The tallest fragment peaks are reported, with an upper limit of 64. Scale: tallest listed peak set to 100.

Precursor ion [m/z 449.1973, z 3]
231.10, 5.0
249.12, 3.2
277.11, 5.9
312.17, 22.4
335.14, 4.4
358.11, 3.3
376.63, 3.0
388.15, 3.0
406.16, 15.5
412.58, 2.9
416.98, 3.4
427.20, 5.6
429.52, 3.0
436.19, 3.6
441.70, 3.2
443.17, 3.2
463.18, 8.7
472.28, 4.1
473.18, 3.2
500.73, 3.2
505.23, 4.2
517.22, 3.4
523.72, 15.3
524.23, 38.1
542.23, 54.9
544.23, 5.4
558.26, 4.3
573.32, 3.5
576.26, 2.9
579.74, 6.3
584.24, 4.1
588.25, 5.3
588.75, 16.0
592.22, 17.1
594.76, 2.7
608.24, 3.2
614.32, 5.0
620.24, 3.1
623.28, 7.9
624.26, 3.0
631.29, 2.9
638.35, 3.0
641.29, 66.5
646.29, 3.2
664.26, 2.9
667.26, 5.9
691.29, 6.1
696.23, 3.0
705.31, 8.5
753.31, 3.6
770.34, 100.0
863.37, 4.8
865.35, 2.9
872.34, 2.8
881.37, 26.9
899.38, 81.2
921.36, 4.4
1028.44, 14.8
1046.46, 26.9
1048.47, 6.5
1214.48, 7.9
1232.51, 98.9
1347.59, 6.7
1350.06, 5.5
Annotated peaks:
mz,ion
770.34,y6
1232.51,y10
899.38,y7
641.29,y5
542.23,y4
881.37,y7-H2O
1046.46,y8
312.17,y2
406.16,int. EFE
523.72,y8²⁺
1028.44,y8-H2O
463.18,int. GEFE
705.31,b6
623.28,y5-H2O
579.74,y9-NH3²⁺
427.20,y3
588.25,y9²⁺
558.26,b5-H2O
753.31,y6-NH3
608.24,y10-NH3²⁺
388.15,int. EFE-H2O
576.26,b5
Top candidate: IGEFEEVDDHR 0.99
Elemental formula: C57H84N16O22
Monoisotopic mass: 1344.5946 Da
Mass error: -18.2 ppm
Matched intensity: 72%
Cleavages seen: 9 of 10
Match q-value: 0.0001
From protein: 40S ribosomal protein S22 (PDIGIT_LOCUS9576, A0A9W4UIS7)
Position in protein: 15-25
Measured neutral mass: 1344.570 Da
Cleavage: one end was not made by the enzyme
Order taken from the database: H10-R11

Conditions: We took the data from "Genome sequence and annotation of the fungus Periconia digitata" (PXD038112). The sample derives from Periconia digitata. The sample was digested using trypsin. Analysis was carried out on timsTOF Pro.